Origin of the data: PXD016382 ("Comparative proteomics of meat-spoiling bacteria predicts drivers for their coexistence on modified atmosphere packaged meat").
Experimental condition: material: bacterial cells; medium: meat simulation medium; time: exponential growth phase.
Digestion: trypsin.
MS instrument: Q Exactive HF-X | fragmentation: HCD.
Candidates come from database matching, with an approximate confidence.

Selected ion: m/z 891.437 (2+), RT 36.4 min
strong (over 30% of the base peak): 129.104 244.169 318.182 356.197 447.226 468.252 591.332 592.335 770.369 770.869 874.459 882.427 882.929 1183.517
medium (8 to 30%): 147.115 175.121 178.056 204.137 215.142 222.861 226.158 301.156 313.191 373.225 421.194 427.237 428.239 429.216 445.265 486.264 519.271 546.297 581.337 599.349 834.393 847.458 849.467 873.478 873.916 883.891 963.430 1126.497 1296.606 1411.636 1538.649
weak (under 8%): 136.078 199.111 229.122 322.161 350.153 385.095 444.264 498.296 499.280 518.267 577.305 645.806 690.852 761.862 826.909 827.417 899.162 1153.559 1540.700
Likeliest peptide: EIKDLGYEC[+57.0215]QVENGK, 0.99
Modifications: carbamidomethylation on C9
Formula: C75H120N20O28S
Monoisotopic mass: 1780.8302 Da
Share of listed intensity explained: 53%
Bonds covered: 13 of 14
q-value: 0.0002
Measured neutral mass: 1780.859 Da
Residues whose order the peaks leave open: C9-Q10
Peak labels: y1-H2O (129.10); imm. Y (136.08); y1 (147.12); y2 (204.14); a2 (215.14); y3-NH3 (301.16); y3 (318.18); y4-H2O (429.22); y4 (447.23); b4-H2O (468.25); b4 (486.26); y5 (546.30); b5-H2O (581.34); b5 (599.35); y13-NH3 2+ (761.86); y13 2+ (770.37); y13 2+ iso1 (770.87); y14 2+ (826.91); y14 2+ iso1 (827.42); y7 (834.39); precursor-H2O 2+ (882.43); precursor-NH3 2+ (882.93); y8 (963.43); y9 (1126.50); y10 (1183.52); y11 (1296.61); y12 (1411.64)